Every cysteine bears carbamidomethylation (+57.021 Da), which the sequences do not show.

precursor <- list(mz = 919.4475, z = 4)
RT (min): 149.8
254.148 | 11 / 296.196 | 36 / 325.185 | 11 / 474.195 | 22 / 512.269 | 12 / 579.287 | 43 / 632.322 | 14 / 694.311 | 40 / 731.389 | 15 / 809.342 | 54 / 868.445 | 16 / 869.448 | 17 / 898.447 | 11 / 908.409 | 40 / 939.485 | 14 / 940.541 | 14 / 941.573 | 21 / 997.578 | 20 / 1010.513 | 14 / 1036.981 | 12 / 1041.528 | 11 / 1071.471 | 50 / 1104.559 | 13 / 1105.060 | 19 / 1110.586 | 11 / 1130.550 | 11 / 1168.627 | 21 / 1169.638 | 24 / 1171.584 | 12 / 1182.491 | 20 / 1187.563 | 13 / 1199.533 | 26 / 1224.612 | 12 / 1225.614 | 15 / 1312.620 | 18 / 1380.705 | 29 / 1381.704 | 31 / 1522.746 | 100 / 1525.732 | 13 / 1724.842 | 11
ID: LTVVDTPGFGDSLNSVDCFKPIIQYVDDQFER
Estimated probability: 90%
Modifications: only the fixed ones; Error: -0.0 ppm; Share of listed intensity explained: 51%; Backbone bonds with an ion: 9 of 31; Source protein: SEPT2 (MEDL_3135, A0A8S3PX86); Position in protein: 356-387; Taxon: Mytilus edulis; Neutral mass: 3673.761 Da; Residues whose order the peaks leave open: L1-V16, D17-K20, P21-I22, Q29-R32
Peak labels:
254.148 | 11 (?) / 296.196 | 36 (b3-H2O+) / 325.185 | 11 (?) / 474.195 | 22 (PGFGD internal) / 512.269 | 12 (?) / 579.287 | 43 (y4+) / 632.322 | 14 (?) / 694.311 | 40 (y5+) / 731.389 | 15 (?) / 809.342 | 54 (y6+) / 868.445 | 16 (?) / 869.448 | 17 (?) / 898.447 | 11 (?) / 908.409 | 40 (y7+) / 939.485 | 14 (?) / 940.541 | 14 (?) / 941.573 | 21 (?) / 997.578 | 20 (?) / 1010.513 | 14 (?) / 1036.981 | 12 (y16++) / 1041.528 | 11 (?) / 1071.471 | 50 (y8+) / 1104.559 | 13 (?) / 1105.060 | 19 (?) / 1110.586 | 11 (?) / 1130.550 | 11 (?) / 1168.627 | 21 (?) / 1169.638 | 24 (?) / 1171.584 | 12 (?) / 1182.491 | 20 (y9-NH3+) / 1187.563 | 13 (?) / 1199.533 | 26 (y9+) / 1224.612 | 12 (?) / 1225.614 | 15 (?) / 1312.620 | 18 (y10+) / 1380.705 | 29 (?) / 1381.704 | 31 (?) / 1522.746 | 100 (y12+) / 1525.732 | 13 (?) / 1724.842 | 11 (?)

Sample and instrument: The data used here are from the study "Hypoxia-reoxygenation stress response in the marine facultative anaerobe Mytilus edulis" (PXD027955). organism=Mytilus edulis. Proteins were proteolysed with trypsin. Instrument | Q Exactive.